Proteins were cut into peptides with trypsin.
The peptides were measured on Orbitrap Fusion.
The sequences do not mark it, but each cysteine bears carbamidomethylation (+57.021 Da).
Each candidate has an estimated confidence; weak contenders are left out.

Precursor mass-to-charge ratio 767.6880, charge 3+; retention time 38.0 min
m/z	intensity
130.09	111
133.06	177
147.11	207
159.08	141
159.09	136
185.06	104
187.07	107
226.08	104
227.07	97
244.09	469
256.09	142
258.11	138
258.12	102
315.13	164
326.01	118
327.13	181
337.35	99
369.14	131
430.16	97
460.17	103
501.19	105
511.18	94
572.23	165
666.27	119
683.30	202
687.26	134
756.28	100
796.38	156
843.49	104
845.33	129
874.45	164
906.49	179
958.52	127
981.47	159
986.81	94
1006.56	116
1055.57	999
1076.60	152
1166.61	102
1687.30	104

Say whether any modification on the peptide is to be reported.
No reportable modification.

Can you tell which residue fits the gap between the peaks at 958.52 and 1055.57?
It works out to 97.05, which fits proline (P) (residue mass 97.05).

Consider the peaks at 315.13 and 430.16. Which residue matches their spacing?
Between the peaks lies a gap of 115.03, matching aspartate (D), for which the residue mass is 115.03.

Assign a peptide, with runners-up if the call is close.
DQADAADSADSAQPDNVEQLIK (prob. 0.99)

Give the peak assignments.
130.09 → y1-NH3
147.11 → y1
159.08 → internal SA
187.07 → internal AD
226.08 → b2-H2O
227.07 → b2-NH3
244.09 → b2
258.11 → internal EQ
315.13 → b3
327.13 → internal PDN
430.16 → b4
501.19 → b5
572.23 → b6
683.30 → internal PDNVEQ
687.26 → b7
756.28 → b8-H2O
843.49 → y7
845.33 → b9
958.52 → y8
1055.57 → y9
1166.61 → y10-NH3

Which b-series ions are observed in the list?
b2, b3, b4, b5, b6, b7 and b9.

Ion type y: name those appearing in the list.
y1, y7, y8 and y9.